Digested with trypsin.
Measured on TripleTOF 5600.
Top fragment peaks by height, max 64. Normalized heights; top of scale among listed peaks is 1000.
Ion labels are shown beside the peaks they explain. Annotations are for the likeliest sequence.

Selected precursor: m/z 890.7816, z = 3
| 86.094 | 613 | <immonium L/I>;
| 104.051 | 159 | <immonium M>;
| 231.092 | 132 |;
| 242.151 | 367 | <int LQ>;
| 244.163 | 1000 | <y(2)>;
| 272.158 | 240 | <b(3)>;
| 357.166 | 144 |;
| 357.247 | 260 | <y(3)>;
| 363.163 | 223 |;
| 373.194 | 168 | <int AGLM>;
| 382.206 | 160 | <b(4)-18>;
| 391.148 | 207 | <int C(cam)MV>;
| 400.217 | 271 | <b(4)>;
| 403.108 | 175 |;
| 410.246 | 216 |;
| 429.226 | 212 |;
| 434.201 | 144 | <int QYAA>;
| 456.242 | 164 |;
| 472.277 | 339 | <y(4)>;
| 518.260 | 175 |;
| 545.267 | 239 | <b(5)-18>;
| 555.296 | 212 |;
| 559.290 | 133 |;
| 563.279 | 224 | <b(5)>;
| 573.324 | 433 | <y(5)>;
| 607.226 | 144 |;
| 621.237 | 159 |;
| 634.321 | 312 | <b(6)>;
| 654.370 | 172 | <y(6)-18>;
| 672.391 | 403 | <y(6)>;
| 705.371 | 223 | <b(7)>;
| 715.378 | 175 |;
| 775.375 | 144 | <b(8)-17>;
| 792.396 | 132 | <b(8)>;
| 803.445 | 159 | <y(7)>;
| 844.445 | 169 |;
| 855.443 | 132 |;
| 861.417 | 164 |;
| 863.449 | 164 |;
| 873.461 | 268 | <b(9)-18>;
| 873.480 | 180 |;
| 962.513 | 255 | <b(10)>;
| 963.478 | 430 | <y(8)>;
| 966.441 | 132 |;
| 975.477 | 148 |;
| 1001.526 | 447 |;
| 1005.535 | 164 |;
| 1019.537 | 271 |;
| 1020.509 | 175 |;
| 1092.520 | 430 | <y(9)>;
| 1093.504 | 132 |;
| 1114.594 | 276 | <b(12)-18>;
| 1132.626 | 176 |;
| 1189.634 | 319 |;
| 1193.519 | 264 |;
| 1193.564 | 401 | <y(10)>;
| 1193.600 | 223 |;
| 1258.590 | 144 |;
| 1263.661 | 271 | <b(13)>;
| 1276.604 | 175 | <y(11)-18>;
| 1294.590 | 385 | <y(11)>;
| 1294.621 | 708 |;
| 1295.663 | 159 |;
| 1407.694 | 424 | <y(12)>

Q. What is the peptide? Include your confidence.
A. SALQYAASVAGLMITTEC(cam)MVTDLPK
ID confidence: near certain

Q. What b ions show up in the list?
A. b3, b4, b5, b6, b7, b8, b10 and b13.

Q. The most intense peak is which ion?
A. The ion at m/z 244.163 is y(2), corresponding to the last 2 residues (PK), charge 1+.

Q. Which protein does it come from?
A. Chaperonin GroEL (groEL, P0A6F7), residues 502 to 526.

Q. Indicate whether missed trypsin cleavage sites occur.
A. Zero.